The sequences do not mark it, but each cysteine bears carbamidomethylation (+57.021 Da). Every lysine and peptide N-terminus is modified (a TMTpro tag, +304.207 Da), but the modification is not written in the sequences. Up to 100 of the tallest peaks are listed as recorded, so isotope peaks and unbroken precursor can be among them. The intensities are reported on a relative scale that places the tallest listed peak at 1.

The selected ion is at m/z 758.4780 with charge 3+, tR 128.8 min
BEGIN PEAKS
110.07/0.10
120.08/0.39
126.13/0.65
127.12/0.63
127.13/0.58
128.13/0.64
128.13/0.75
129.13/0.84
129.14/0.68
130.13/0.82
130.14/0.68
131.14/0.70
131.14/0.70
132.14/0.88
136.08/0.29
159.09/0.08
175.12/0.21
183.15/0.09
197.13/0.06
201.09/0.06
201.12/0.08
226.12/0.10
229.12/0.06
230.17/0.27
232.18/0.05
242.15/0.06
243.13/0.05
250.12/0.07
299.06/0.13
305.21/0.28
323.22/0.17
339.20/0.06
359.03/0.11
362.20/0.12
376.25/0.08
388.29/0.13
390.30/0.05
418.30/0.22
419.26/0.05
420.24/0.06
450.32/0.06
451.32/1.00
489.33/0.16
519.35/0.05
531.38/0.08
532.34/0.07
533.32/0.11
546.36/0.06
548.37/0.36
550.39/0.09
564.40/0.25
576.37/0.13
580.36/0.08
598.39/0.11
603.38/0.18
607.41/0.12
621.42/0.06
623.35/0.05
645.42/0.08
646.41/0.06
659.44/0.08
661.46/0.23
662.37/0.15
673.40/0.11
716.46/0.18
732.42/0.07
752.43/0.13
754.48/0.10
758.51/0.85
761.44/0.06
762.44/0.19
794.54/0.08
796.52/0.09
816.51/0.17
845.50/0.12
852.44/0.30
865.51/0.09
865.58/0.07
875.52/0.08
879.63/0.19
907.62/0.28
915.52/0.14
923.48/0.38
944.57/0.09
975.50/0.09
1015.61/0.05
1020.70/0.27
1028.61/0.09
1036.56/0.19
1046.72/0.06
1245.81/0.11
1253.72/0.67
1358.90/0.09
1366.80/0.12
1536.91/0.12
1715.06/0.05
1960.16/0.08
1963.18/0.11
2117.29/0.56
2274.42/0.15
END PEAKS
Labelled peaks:
175.12  y1 +R
673.40  y6
915.52  y8 +LE
1028.61  y9 +I
1253.72  y11 +PQ
1366.80  y12 +L
1536.91  y14 +GL
794.54  b2 +KG
907.62  b3 +L
1020.70  b4 +L
1245.81  b6 +PQ
1358.90  b7 +I
1715.06  b10 +LEN
879.63  a3
305.21  tag ion
126.13  reporter
127.12  reporter
127.13  reporter
128.13  reporter
128.13  reporter
129.13  reporter
129.14  reporter
130.13  reporter
130.14  reporter
131.14  reporter
131.14  reporter
132.14  reporter
Sequences that fit:
1. KGLLPQILENLLSAR [0.99]
Chemical formula: C91[13C]14H183N23[15N]4O27 | Theoretical neutral mass: 2272.4128 Da | Precursor mass error: -0.3 ppm | Share of listed intensity explained: 51% | Bond coverage: 9 of 14 | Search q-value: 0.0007 | From protein: DNA polymerase delta catalytic subunit (Pold1, P52431) | Protein positions: 651-665 | Species: Mus musculus | Order not shown by the fragments: P5-Q6, L8-E9, L11-A14

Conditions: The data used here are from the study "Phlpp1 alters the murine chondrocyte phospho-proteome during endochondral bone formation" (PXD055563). Biological source: Mus musculus. Sample details: material: chondrocytes; extract: total protein (unenriched); fraction: 12. Proteins were proteolysed with trypsin. Tandem mass spectra were obtained on Orbitrap Fusion Lumos.